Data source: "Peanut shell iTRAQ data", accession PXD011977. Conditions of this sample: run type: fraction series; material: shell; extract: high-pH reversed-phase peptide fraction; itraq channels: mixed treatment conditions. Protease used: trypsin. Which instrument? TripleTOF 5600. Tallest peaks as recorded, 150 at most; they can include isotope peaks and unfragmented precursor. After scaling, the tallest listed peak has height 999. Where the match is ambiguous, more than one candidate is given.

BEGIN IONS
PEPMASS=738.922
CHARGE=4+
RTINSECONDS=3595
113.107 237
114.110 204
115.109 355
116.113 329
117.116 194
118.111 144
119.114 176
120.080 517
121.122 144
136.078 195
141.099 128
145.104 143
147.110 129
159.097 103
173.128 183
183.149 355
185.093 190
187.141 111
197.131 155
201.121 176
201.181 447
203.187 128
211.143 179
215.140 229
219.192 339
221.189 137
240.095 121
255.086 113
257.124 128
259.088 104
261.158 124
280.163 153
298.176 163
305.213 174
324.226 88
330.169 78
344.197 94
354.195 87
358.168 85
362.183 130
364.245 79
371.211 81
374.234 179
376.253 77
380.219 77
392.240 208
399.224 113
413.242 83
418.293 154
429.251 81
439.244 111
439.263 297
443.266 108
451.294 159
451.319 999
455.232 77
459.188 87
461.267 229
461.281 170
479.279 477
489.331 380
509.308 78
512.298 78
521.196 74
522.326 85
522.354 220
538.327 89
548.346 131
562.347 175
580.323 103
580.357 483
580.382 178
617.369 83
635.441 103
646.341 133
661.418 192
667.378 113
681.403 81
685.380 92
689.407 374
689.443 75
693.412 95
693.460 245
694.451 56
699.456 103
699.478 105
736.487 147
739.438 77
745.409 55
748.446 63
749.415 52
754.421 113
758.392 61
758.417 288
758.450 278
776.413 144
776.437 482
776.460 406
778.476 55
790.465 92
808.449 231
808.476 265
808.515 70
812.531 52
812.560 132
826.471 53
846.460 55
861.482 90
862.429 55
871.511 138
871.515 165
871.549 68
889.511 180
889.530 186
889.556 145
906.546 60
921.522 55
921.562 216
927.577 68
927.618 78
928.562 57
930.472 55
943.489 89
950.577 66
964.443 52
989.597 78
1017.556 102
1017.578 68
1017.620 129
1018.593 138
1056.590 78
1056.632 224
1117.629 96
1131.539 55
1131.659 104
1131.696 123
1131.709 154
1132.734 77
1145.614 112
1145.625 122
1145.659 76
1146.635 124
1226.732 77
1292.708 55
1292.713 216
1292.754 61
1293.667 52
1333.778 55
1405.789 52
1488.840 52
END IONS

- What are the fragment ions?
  {"451.319": "y1+", "580.357": "y2+", "808.476": "y4+", "921.562": "y5+", "461.281": "y5++", "1131.696": "y7+", "1333.778": "y9+", "392.240": "b1+", "479.279": "b2+", "689.407": "b4+", "776.437": "b5+", "889.530": "b6+", "1017.578": "b7+", "1145.625": "b8+", "1292.713": "b9+", "1405.789": "b10+", "562.347": "y2-H2O+", "790.465": "y4-H2O+", "1017.620": "y6-NH3+", "509.308": "y6-NH3++", "461.267": "b2-H2O+", "758.450": "b5-H2O+", "871.515": "b6-H2O+", "1488.840": "b11-H2O+", "364.245": "a1+", "661.418": "a4+", "748.446": "a5+", "989.597": "a7+", "280.163": "internal SPL-H2O", "298.176": "internal SPL", "324.226": "internal PLL", "413.242": "internal ITTP", "667.378": "internal PLSLQQ", "305.213": "intact tag", "113.107": "reporter", "114.110": "reporter", "115.109": "reporter", "116.113": "reporter", "117.116": "reporter", "118.111": "reporter", "119.114": "reporter", "121.122": "reporter", "1146.635": "b8+ M+1"}

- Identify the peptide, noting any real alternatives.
  (itraq8)-SSPLSLQQFITITTPLLDLEK(itraq8)
Confidence in the match: firm, 99%

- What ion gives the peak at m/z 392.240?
  The annotation at m/z 392.240 is b1+, which stands for the first residue (S), charge 1+.

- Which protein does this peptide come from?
  DNA helicase (Ahy_A06g026736, A0A445CLH4), residues 10 to 30 (other genes whose proteins hold it: 1).

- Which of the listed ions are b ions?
  b1, b2, b4, b5, b6, b7, b8, b9 and b10.